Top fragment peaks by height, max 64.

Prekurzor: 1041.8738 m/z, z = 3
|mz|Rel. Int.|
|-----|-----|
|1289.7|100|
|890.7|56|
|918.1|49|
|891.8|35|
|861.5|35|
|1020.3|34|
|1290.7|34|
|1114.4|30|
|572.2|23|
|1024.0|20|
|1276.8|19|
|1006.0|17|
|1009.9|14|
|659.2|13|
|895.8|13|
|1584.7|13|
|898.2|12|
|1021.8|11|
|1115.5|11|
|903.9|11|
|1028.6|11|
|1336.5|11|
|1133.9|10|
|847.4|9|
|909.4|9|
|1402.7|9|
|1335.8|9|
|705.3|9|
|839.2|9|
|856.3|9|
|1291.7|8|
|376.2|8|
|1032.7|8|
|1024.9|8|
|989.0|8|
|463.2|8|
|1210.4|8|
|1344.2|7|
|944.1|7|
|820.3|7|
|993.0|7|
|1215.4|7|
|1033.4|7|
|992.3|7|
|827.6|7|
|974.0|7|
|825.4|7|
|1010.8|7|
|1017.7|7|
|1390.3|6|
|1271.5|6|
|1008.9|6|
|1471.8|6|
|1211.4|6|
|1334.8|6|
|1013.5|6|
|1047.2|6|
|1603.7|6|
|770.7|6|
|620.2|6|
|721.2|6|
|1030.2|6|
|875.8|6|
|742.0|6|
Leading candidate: (tmt)-VQN(deam)GGIVTDTPASNHLPGWEDIESK(tmt) (fairly confident)
Modified residues: a TMT 6/10/11-plex tag on the N-terminus, deamidation on N3 and a TMT 6/10/11-plex tag on K25 | Elemental formula: C131[13C]8H217N33[15N]2O46 | Explained intensity: 47% | Cleavages seen: 12 of 24 | Protein: Thiamine transporter 1 (SLC19A2, O60779) | Organism: Homo sapiens | Precursor neutral mass: 3122.600 Da | Order not fixed by the main ion series: V1-N3, G4-V7, T8-D9, P11-S13, P17-E20, I22-E23
Identified fragments:
ion	m/z
y1	376.2
y2	463.2
b3	572.2
y4	705.3
y5	820.3
y12^2	827.6
b15^2	861.5
b7	898.2
b16-17^2 or b16-18^2	909.4
b16^2	918.1
y16^2	1006.0
b9	1114.4
b9 M+1	1115.5
b10	1215.4
y9-18	1271.5
y22^2	1276.8
y9	1289.7
y9 M+1	1290.7
y10	1402.7
b14	1584.7

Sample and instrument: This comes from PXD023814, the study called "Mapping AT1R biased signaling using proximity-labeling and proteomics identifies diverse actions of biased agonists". The sample was taken from Homo sapiens. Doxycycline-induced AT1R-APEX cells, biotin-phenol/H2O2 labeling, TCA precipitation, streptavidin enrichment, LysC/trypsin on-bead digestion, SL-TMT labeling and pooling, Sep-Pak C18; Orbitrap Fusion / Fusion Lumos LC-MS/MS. Conditions of this sample: material: cells (streptavidin-enriched proximity-labeled proteins); genotype: doxycycline-inducible AT1R-APEX overexpression; extract: biotin-streptavidin enrichment; method: TMT multiplexed labeling, Orbitrap. Peptides were generated by digestion with trypsin. These are CID spectra. Fragment tolerance: 0.5 m/z.